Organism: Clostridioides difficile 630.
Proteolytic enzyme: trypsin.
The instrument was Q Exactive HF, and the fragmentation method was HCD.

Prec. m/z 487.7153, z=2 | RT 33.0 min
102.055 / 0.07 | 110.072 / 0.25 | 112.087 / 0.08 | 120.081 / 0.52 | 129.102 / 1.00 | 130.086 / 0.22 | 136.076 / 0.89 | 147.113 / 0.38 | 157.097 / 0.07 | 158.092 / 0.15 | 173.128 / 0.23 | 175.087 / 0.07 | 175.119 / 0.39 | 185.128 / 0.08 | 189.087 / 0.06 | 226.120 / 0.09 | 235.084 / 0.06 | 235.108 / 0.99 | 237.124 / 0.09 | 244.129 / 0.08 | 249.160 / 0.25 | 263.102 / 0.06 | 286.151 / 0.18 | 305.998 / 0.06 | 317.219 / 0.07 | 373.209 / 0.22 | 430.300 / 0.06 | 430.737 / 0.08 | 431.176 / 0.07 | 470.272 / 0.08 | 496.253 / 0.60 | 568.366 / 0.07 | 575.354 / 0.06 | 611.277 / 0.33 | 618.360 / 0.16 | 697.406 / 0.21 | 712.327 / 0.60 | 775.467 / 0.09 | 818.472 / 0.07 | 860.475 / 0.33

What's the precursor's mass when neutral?
Computed: 973.416 Da. Method: (m/z − 1.00728) × 2.

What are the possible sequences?
DFTDASYR (near certain)

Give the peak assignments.
y1 175.119, y4 496.253, y5 611.277, y6 712.327, b2 263.102, y1-NH3 158.092, a2 235.108, Imm-R-NH3 112.087, Imm-F 120.081, Imm-Y 136.076

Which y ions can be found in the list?
y1, y4, y5 and y6.

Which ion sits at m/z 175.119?
Identity of m/z 175.119: y1 - the last residue (R), charge 1+.